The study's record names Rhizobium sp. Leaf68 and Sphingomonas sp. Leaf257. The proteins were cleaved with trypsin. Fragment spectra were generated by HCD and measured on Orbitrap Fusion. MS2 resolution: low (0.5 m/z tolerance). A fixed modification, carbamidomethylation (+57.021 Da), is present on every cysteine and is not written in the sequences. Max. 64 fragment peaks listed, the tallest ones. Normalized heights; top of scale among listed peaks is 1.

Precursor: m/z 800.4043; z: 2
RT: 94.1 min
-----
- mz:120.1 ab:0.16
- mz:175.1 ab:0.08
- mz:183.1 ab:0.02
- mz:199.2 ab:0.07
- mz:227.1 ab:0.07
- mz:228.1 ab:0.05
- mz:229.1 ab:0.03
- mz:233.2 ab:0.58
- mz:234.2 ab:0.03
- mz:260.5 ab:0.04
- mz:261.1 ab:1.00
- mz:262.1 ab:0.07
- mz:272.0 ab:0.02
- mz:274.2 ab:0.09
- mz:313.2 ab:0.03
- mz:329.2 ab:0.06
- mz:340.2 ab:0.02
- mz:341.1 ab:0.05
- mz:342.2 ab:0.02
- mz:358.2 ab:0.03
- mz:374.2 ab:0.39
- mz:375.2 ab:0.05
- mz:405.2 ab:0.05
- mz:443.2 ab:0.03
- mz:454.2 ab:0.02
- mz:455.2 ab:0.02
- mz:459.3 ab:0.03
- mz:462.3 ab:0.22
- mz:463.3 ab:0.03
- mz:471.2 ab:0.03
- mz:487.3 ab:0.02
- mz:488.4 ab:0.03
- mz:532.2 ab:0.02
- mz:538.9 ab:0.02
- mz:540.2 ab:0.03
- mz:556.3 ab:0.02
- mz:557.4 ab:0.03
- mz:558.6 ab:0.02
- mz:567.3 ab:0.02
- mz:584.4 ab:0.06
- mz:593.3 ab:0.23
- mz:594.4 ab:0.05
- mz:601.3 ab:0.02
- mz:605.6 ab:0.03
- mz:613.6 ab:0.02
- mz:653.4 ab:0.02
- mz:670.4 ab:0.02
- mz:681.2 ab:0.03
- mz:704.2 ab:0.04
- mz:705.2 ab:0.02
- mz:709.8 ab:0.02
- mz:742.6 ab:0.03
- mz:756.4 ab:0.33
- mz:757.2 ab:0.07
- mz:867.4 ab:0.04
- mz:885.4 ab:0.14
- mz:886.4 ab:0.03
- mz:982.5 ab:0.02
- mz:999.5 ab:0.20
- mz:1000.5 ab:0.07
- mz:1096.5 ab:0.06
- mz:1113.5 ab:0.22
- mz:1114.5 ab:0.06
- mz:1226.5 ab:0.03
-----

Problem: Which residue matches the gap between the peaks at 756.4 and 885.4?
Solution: The gap amounts to 129.0; the matching residue is glutamate (E) at residue mass 129.0.

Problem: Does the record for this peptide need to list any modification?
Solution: Nope.

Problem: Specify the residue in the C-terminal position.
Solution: Arginine, written R.

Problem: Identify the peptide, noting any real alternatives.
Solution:
  IFILNNEYMGMVR, 99%

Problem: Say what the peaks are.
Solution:
120.1,immonium F
175.1,y1
233.2,a2
261.1,b2
274.2,y2
374.2,b3
375.2,b3 M+1
405.2,y3
443.2,y7^2
459.3,a4
462.3,y4
463.3,y4 M+1
487.3,b4
557.4,y9^2
584.4,b5-NH3
593.3,y5
594.4,y5 M+1
601.3,b5
670.4,y11^2
756.4,y6
757.2,y6 M+1
867.4,y7-H2O
885.4,y7
886.4,y7 M+1
982.5,y8-NH3
999.5,y8
1000.5,y8 M+1
1096.5,y9-NH3
1113.5,y9
1114.5,y9 M+1
1226.5,y10

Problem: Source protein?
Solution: Acetolactate synthase (SB4_18280, A0A147IJU3, Sphingomonas sanguinis), residues 469 to 481 (shared; other genes: 6).

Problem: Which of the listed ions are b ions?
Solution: b2, b3, b4 and b5.